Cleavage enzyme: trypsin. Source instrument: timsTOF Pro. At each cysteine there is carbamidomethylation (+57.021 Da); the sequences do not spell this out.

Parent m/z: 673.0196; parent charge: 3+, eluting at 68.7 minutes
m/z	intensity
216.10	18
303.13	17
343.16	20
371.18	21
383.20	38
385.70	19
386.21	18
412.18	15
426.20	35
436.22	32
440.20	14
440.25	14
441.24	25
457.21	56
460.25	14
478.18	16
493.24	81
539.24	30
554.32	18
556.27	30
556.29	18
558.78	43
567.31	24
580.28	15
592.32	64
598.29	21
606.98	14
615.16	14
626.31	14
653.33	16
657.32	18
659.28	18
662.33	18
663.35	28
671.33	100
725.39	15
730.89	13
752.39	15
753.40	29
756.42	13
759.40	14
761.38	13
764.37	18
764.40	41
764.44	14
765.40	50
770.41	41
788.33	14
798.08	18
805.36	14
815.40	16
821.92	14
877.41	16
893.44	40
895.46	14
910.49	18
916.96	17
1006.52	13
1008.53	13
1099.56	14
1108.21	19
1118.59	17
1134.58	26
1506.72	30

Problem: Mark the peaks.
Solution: 436.22 (y4), 493.24 (y5 +G), 592.32 (y6 +V), 663.35 (y7 +A), 764.40 (y8 +T), 893.44 (y9 +E), 1006.52 (y10 +L), 1134.58 (y11 +Q), 730.89 (y14++ +NVI), 671.33 (b7), 770.41 (b8 +V), 558.78 (y11-H2O++), 426.20 (b5-H2O), 653.33 (b7-H2O), 752.39 (b8-H2O)

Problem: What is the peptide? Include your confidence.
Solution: TLDGGLNVIQLETAVGAAM[Oxidation]K (prob. 0.99)

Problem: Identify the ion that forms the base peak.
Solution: The signal at m/z 671.33 corresponds to b7, namely the first 7 residues (TLDGGLN), charge 1+.